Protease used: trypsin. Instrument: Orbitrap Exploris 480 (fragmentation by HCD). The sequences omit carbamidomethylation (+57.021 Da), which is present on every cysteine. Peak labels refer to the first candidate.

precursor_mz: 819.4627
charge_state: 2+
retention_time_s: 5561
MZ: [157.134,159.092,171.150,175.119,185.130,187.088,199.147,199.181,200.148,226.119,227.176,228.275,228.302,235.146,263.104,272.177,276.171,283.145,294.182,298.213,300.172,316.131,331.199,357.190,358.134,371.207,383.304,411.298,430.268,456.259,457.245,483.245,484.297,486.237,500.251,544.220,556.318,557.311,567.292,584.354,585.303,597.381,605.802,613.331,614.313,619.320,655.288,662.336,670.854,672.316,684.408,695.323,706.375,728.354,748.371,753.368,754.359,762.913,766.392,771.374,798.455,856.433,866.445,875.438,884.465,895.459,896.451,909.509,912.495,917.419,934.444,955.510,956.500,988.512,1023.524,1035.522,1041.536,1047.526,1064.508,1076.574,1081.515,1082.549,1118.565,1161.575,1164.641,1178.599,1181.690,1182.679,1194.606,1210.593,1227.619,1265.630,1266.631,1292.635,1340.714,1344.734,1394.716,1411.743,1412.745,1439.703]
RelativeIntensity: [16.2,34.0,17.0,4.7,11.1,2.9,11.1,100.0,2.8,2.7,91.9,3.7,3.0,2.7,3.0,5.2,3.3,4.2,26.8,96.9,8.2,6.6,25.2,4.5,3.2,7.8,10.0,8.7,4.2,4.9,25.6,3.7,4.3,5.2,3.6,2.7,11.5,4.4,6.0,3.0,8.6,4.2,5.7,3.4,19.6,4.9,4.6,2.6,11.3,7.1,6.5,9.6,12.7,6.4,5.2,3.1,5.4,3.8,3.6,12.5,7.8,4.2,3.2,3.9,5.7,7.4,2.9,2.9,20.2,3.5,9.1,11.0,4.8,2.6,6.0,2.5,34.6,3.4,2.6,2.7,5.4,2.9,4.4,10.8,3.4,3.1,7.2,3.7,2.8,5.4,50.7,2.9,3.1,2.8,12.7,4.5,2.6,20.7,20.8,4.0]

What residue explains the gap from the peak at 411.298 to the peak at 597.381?
The spacing of 186.083 matches tryptophan (W), whose residue mass is 186.079.

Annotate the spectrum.
294.182 = y2 | 457.245 = y3 | 556.318 = y4 | 684.408 = y5 | 798.455 = y6 | 912.495 = y7 | 1041.536 = y8 | 1227.619 = y9 | 614.313 = y9 2+ | 1340.714 = y10 | 670.854 = y10 2+ | 1411.743 = y11 | 706.375 = y11 2+ | 762.913 = y12 2+ | 227.176 = b2 | 298.213 = b3 | 411.298 = b4 | 597.381 = b5 | 1344.734 = b11 | 276.171 = y2-H2O | 895.459 = y7-NH3 | 1023.524 = y8-H2O | 1210.593 = y9-NH3 | 605.802 = y9-NH3 2+ | 662.336 = y10-NH3 2+ | 1394.716 = y11-NH3 | 1164.641 = b10-NH3 | 199.181 = a2 | 383.304 = a4 | 157.134 = internal IA-CO | 185.130 = internal IA | 272.177 = internal LW-CO | 300.172 = internal LW | 316.131 = internal WE | 357.190 = internal NNK | 358.134 = internal ENN | 371.207 = internal ALW | 456.259 = internal NNKV | 484.297 = internal IALW | 500.251 = internal ALWE | 544.220 = internal WENN | 159.092 = immonium W | 1412.745 = y11 iso1

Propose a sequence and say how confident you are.
LIALWENNKVYFK
Probability correct: 90%

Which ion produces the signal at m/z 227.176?
The annotation at m/z 227.176 is b2, which stands for the first 2 residues (LI), charge 1+.

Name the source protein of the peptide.
Low molecular mass lipoprotein 3 (LP3, Q00802), residues 148 to 160; it is shared, with other genes numbering 4.

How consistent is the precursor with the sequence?
Taking 819.4561 as the calculated m/z, the error equals +8.0 ppm.